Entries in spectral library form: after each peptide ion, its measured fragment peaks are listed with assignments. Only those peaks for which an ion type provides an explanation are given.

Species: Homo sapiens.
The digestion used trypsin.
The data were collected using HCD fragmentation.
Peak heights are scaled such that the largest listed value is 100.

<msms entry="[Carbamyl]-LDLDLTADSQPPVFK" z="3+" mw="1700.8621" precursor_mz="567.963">
<Mz>120.081 129.102 147.113 157.097 173.093 187.071 187.144 201.123 215.140 216.098 229.119 272.124 288.118 294.181 312.156 330.166 331.126 344.145 357.213 385.210 393.254 441.251 457.228 490.302 500.235 587.354 698.385 785.418 802.453 900.451 917.471 988.511 1089.571</Mz>
<I>11.8 55.7 7.6 37.9 3.6 3.4 2.2 17.3 2.4 6.3 22.6 18.6 2.5 24.2 2.5 3.4 2.1 19.3 2.5 5.9 2.2 2.3 9.0 9.6 7.4 100.0 3.3 2.1 13.3 2.7 17.1 12.7 11.8</I>
<label>"immonium F" "a1" "y1" "b1" "internal TA" "internal AD" "internal LT-CO" "internal DL-CO" "internal LT" "internal SQ" "internal DL" "b2" "internal TAD" "y2" "internal DLT-H2O" "internal DLT" "internal DSQ" "internal DLD" "a3" "b3" "y3" "internal PPVF" "internal DLDL" "y4" "b4" "y5" "y6-NH3" "b7" "y7" "y8-NH3" "y8" "y9" "y10"</label>
</msms>
Posterior probability: 0.99

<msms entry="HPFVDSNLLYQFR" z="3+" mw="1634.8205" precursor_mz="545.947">
<Mz>120.081 136.076 158.092 175.119 202.082 217.134 235.119 245.128 292.129 305.158 307.158 322.187 364.175 382.187 433.219 450.245 459.222 481.256 578.270 596.283 613.308 660.299 665.304 683.315 726.392 769.363 779.346 797.357 839.476 882.440 892.426 893.418 910.438 1023.527</Mz>
<I>13.0 26.9 4.4 14.5 3.0 2.8 20.2 3.3 6.8 6.4 2.5 9.9 9.3 3.0 7.2 20.1 2.4 7.0 7.2 12.1 100.0 2.6 6.0 7.3 44.8 3.6 21.9 31.4 6.0 4.8 6.3 5.0 15.9 2.4</I>
<label>"immonium F" "immonium Y" "y1-NH3" "y1" "internal SN" "internal PF-CO" "b2" "internal PF" "internal YQ" "y2-NH3" "y4++" "y2" "b3-H2O" "b3" "y3-NH3" "y3" "internal PFVD" "b4" "b5-H2O" "b5" "y4" "internal PFVDSN" "b6-H2O" "b6" "y5" "a7" "b7-H2O" "b7" "y6" "a8" "b8-H2O" "b8-NH3" "b8" "b9"</label>
</msms>
Posterior probability: 0.99

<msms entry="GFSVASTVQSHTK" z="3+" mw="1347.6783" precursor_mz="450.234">
<Mz>101.072 110.072 120.081 129.102 130.086 131.082 143.117 147.113 159.076 159.113 171.113 173.128 177.102 183.113 187.108 201.124 205.097 225.098 239.113 240.136 248.160 258.144 274.118 292.130 350.193 367.207 385.220 391.711 400.716 444.230 472.252 479.753 582.300 583.285 600.311 681.365 699.381 800.428 887.457 940.479 941.486 958.494</Mz>
<I>4.8 12.5 100.0 25.7 7.3 4.1 6.7 8.9 3.8 55.5 3.6 8.9 79.7 2.9 24.3 3.1 12.5 5.4 3.7 3.1 8.9 5.5 7.3 3.0 1.8 3.7 6.7 3.5 3.5 3.5 11.9 3.6 6.1 9.2 15.9 2.7 10.7 7.3 11.7 2.9 3.1 16.3</I>
<label>"immonium Q" "immonium H" "immonium F" "y1-H2O" "y1-NH3" "internal AS-CO" "internal VA-CO" "y1" "internal AS" "internal SV-CO" "internal VA" "internal TV-CO" "a2" "internal TV-H2O" "internal SV" "internal TV" "b2" "internal SH" "internal HT" "internal SVA-H2O" "y2" "internal SVA" "b3-H2O" "b3" "y6++" "y3-H2O" "y3" "y7-H2O++" "y7++" "y8++" "y4" "y9++" "y5-H2O" "y5-NH3" "y5" "y6-H2O" "y6" "y7" "y8" "y9-H2O" "y9-H2O isotope" "y9"</label>
</msms>
Posterior probability: 0.99